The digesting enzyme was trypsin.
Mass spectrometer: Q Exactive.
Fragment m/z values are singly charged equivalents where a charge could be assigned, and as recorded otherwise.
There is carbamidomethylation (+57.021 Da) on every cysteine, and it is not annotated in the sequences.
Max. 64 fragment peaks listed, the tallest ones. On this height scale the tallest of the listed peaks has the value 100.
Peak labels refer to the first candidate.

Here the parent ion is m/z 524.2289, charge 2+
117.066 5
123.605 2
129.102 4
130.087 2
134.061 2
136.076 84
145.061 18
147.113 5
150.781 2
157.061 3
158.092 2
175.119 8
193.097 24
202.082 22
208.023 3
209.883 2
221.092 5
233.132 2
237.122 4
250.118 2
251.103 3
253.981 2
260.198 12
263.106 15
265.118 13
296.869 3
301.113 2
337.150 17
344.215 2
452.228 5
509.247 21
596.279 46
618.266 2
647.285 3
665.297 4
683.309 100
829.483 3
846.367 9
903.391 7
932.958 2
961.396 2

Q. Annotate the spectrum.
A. 683.31 [y7], 136.08 [Y immonium], 596.28 [y6], 193.10 [internal GY-CO], 202.08 [b3], 509.25 [y5], 145.06 [b2], 846.37 [y8], 175.12 [y1], 903.39 [y9], 452.23 [y4], 221.09 [internal GY], 117.07 [a2], 665.30 [y7-H2O], 251.10 [internal YS], 158.09 [y1-NH3]

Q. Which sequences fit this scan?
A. SGGYSSGGGYR (confident, 99%)